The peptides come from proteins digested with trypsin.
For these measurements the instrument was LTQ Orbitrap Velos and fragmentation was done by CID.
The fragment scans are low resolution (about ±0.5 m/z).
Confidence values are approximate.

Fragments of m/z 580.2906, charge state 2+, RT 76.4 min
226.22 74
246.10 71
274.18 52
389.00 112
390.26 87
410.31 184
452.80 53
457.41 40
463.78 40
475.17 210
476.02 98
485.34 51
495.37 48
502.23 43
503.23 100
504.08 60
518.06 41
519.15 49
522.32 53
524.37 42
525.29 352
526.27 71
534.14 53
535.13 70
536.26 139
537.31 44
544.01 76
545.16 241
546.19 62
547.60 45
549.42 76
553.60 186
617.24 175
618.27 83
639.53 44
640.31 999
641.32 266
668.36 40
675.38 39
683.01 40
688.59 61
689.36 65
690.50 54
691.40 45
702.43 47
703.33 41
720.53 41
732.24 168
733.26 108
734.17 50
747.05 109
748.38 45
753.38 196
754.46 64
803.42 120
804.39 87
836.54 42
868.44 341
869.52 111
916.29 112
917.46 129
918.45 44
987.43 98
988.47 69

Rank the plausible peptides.
QYDIDDAIAK[Label:13C(6)15N(2)] (0.99)

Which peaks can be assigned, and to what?
226.22 is y2, 274.18 is b2-H2O, 389.00 is b3-H2O, 390.26 is b3-NH3, 410.31 is y4, 502.23 is b4-H2O, 503.23 is b4-NH3, 525.29 is y5, 526.27 is y5 13C, 617.24 is b5-H2O, 618.27 is b5-H2O 13C, 640.31 is y6, 641.32 is y6 13C, 732.24 is b6-H2O, 753.38 is y7, 754.46 is y7 13C, 868.44 is y8, 869.52 is y8 13C, 916.29 is b8-H2O, 917.46 is b8-NH3, 918.45 is b8-NH3 13C, 987.43 is b9-H2O

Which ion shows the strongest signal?
m/z 640.31 is assigned as y6, that is, the last 6 residues (DDAIAK), charge 1+.

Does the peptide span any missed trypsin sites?
Missed cleavages: none.